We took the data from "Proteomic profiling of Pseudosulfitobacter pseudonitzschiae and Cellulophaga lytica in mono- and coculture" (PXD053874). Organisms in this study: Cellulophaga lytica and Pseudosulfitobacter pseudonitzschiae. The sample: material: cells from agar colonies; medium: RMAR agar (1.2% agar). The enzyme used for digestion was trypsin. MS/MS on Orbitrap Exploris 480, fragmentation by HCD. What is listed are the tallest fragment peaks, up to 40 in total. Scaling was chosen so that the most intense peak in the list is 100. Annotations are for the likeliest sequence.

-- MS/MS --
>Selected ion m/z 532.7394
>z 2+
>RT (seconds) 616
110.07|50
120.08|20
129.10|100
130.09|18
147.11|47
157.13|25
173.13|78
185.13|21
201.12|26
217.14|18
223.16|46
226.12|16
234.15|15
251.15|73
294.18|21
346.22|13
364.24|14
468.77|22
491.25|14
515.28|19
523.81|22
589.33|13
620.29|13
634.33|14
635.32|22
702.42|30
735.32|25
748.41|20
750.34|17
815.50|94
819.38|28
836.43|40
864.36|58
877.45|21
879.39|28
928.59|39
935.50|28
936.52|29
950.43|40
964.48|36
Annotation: {"129.10": "y1-H2O", "130.09": "y1-NH3", "147.11": "y1", "173.13": "a2", "201.12": "b2", "234.15": "y2", "620.29": "y6", "735.32": "y7", "864.36": "y8"}
Proposed peptide: SLEDADEASK (fairly confident)
Modifications: none
Share of listed intensity explained: 30%
Bond coverage: 5 of 9
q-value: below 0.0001
Protein: Multifunctional fusion protein (secD, F0RGC4)
Location: 121-130
Taxon: Cellulophaga lytica
Another precursor seems to contribute: HLILEANKK, 2+, precursor 533.33. Ions: b2 251.15, b3 364.24, y5 589.33, y6 702.42, y7 815.50, y8 928.59